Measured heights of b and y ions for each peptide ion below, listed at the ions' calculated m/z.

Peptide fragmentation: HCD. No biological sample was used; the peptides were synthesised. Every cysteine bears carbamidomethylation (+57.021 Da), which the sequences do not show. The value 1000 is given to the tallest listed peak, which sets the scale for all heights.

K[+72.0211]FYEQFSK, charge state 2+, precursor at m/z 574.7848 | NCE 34
147.113 / 130 [y1]
234.145 / 241 [y2]
348.192 / 231 [b2]
381.213 / 345 [y3]
509.272 / 188 [y4]
511.255 / 161 [b3]
638.314 / 224 [y5]
640.298 / 44 [b4]
768.356 / 23 [b5]
801.378 / 1000 [y6]
948.446 / 515 [y7]

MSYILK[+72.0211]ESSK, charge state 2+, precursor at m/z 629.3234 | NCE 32
147.113 / 256 [y1]
219.080 / 310 [b2]
234.145 / 92 [y2]
321.177 / 179 [y3]
382.143 / 266 [b3]
382.213 / 75 [y6^2+]
438.755 / 13 [y7^2+]
450.219 / 307 [y4]
495.227 / 48 [b4]
520.287 / 46 [y8^2+]
650.336 / 532 [y5]
763.420 / 1000 [y6]
808.427 / 4 [b6]
876.504 / 498 [y7]
937.470 / 3 [b7]
1039.567 / 303 [y8]
1111.534 / 20 [b9]
1126.599 / 283 [y9]

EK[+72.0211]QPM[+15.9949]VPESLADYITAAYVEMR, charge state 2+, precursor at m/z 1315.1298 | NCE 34
175.119 / 199 [y1]
306.159 / 241 [y2]
330.166 / 360 [b2]
435.202 / 132 [y3]
458.225 / 204 [b3]
534.270 / 132 [y4]
697.334 / 185 [y5]
768.371 / 201 [y6]
839.408 / 158 [y7]
940.456 / 356 [y8]
1053.540 / 246 [y9]
1114.509 / 65 [b9]
1216.603 / 542 [y10]
1331.630 / 225 [y11]
1402.667 / 273 [y12]
1515.751 / 126 [y13]
1602.783 / 249 [y14]
1828.879 / 1000 [y16]

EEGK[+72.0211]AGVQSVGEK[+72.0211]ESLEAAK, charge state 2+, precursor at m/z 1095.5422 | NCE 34
147.113 / 413 [y1]
218.150 / 323 [y2]
289.187 / 629 [y3]
418.230 / 431 [y4]
516.230 / 394 [b4]
531.314 / 342 [y5]
587.267 / 196 [b5]
618.346 / 890 [y6]
747.388 / 312 [y7]
947.504 / 534 [y8]
1133.568 / 1000 [y10]
1232.637 / 417 [y11]
1319.669 / 438 [y12]
1447.728 / 306 [y13]
1603.817 / 475 [y15]

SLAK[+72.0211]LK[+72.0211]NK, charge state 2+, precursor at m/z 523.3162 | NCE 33
147.113 / 101 [y1]
201.123 / 523 [b2]
261.156 / 212 [y2]
272.160 / 227 [b3]
387.740 / 100 [y5^2+]
423.258 / 97 [y6^2+]
461.272 / 361 [y3]
472.277 / 60 [b4]
479.800 / 23 [y7^2+]
574.356 / 549 [y4]
585.361 / 74 [b5]
774.472 / 422 [y5]
845.509 / 1000 [y6]

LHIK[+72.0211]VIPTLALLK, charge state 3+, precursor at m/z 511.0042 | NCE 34
147.113 / 118 [y1]
251.150 / 344 [b2]
260.197 / 119 [y2]
282.679 / 170 [b4^2+]
364.234 / 336 [b3]
373.281 / 104 [y3]
378.255 / 254 [y7^2+]
444.318 / 145 [y4]
557.402 / 136 [y5]
564.350 / 864 [b4]
658.450 / 230 [y6]
663.419 / 853 [b5]
755.503 / 1000 [y7]
776.503 / 94 [b6]

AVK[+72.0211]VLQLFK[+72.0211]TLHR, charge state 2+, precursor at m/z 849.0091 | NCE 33
171.113 / 58 [b2]
175.119 / 311 [y1]
312.178 / 128 [y2]
371.229 / 1000 [b3]
425.262 / 64 [y3]
470.297 / 229 [b4]
526.310 / 161 [y4]
557.822 / 16 [y8^2+]
583.381 / 63 [b5]
614.364 / 36 [y9^2+]
663.898 / 32 [y10^2+]
711.440 / 36 [b6]
726.426 / 208 [y5]
763.956 / 78 [y11^2+]
824.524 / 36 [b7]
873.494 / 482 [y6]
971.592 / 26 [b8]
986.578 / 453 [y7]
1114.637 / 728 [y8]
1227.721 / 938 [y9]
1326.789 / 519 [y10]
1526.905 / 95 [y11]

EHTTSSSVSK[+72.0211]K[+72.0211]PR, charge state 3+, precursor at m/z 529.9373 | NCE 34
175.119 / 120 [y1]
236.648 / 15 [y3^2+]
267.109 / 110 [b2]
272.172 / 334 [y2]
336.706 / 28 [y4^2+]
368.156 / 57 [b3]
380.222 / 74 [y5^2+]
469.204 / 20 [b4]
472.288 / 274 [y3]
556.236 / 46 [b5]
643.268 / 27 [b6]
672.404 / 216 [y4]
730.300 / 73 [b7]
759.436 / 729 [y5]
829.369 / 21 [b8]
858.504 / 1000 [y6]
916.401 / 24 [b9]
1116.517 / 14 [b10]

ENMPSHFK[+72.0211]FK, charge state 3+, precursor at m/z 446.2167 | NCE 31
147.113 / 948 [y1]
244.093 / 38 [b2]
294.181 / 1000 [y2]
321.186 / 8 [y4^2+]
375.133 / 3 [b3]
389.716 / 344 [y5^2+]
433.232 / 265 [y6^2+]
481.758 / 637 [y7^2+]
494.297 / 109 [y3]
547.279 / 95 [y8^2+]
641.366 / 213 [y4]
778.425 / 92 [y5]
865.457 / 151 [y6]
962.509 / 51 [y7]